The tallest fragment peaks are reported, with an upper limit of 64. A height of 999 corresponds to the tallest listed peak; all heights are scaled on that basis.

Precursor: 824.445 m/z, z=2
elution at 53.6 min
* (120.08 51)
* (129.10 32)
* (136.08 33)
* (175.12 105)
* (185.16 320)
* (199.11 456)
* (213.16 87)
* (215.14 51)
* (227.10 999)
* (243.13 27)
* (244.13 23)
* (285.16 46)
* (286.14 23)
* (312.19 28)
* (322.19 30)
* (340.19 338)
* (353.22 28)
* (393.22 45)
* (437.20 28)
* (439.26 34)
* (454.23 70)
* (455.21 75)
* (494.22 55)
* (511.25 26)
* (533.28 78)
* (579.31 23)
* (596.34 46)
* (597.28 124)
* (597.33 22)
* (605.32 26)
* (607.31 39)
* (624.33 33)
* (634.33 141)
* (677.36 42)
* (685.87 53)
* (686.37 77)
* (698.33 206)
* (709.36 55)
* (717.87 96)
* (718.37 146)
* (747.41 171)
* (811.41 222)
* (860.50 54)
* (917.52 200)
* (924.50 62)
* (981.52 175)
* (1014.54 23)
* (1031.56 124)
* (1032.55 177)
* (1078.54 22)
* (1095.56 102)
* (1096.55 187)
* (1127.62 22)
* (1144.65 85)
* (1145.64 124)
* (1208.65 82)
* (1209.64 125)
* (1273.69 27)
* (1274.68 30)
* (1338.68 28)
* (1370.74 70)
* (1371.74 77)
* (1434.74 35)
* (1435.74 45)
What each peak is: [(120.08, "imm. F"), (175.12, "y(1)"), (185.16, "a(2)"), (213.16, "b(2)"), (286.14, "int. LN[+0.9840]G"), (322.19, "y(2)"), (340.19, "int. IPE"), (393.22, "y(3)"), (439.26, "b(4)"), (455.21, "int. PELN[+0.9840]"), (533.28, "y(5)-64"), (597.28, "y(5)"), (605.32, "y(11)^2"), (634.33, "y(6)-64"), (686.37, "y(13)-64^2"), (698.33, "y(6)"), (709.36, "y(13)-18^2"), (718.37, "y(13)^2"), (747.41, "y(7)-64"), (811.41, "y(7)"), (860.50, "y(8)-64"), (917.52, "y(9)-64"), (924.50, "y(8)"), (981.52, "y(9)"), (1032.55, "y(10)-64"), (1078.54, "y(10)-18"), (1096.55, "y(10)"), (1145.64, "y(11)-64"), (1209.64, "y(11)"), (1338.68, "y(12)"), (1435.74, "y(13)")]
Assignment: VIPELN[+0.9840]GLLTGM[+15.9949]AFR
Certainty: high, 98%
Calculated monoisotopic mass: 1646.8702 Da
Matched intensity: 55%
Source protein: Glyceraldehyde-3-phosphate dehydrogenase (gap, B6ENP0)
Species: Aliivibrio salmonicida
Neutral mass: 1646.875 Da

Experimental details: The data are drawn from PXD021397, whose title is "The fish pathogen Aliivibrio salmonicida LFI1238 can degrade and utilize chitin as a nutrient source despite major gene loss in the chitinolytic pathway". Taxon: Aliivibrio salmonicida LFI1238. Sample conditions: strain: LFI1238; medium: minimal medium with 1% beta-chitin as sole carbon source; time: mid-exponential phase. Digestion of the proteins employed trypsin. MS instrument: Q Exactive | fragmentation: HCD.